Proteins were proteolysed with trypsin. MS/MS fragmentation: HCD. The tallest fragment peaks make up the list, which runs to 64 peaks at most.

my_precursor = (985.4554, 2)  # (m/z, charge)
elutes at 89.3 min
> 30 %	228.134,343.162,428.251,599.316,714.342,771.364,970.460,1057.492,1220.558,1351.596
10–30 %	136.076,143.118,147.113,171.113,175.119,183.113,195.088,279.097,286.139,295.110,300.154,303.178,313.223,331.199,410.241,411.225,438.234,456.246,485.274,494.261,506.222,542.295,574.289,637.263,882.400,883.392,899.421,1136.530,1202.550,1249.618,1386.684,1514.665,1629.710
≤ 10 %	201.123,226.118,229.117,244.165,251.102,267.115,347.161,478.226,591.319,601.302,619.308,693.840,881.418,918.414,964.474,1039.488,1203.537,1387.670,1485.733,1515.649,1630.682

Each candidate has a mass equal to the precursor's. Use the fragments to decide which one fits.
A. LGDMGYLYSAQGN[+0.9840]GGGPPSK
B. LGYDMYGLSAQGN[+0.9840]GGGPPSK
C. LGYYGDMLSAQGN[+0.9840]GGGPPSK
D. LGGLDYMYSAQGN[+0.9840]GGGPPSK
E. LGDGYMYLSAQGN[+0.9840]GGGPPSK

Final answer: D, LGGLDYMYSAQGN[+0.9840]GGGPPSK. A count of matched b and y ions gives 15 for A, 12 for B, 12 for C, 18 for D and 16 for E.

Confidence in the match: confident, 98%
Interpreted peaks: y7 at 599.316, y4 at 428.251, y9 at 771.364, y12 at 1057.492, y13 at 1220.558, b3 at 228.134, int. GGLD at 343.162, y8 at 714.342, y14 at 1351.596, y11 at 970.460, y10-NH3 at 882.400, y4-H2O at 410.241, y5 at 485.274, imm(Y) at 136.076, y6 at 542.295, b2 at 171.113, y10 at 899.421, y1 at 147.113, b5 at 456.246, y3 at 331.199, y15 at 1514.665, int. YM at 295.110, y13-H2O at 1202.550, int. GLD at 286.139, a2 at 143.118, b5-H2O at 438.234, int. DY at 279.097, y4-NH3 at 411.225, a6 at 591.319, y10-H2O at 881.418, y12-H2O at 1039.488, b6 at 619.308, int. LD at 229.117, int. YM-CO at 267.115, y13-NH3 at 1203.537, int. YS at 251.102, b6-H2O at 601.302, int. LD-CO at 201.123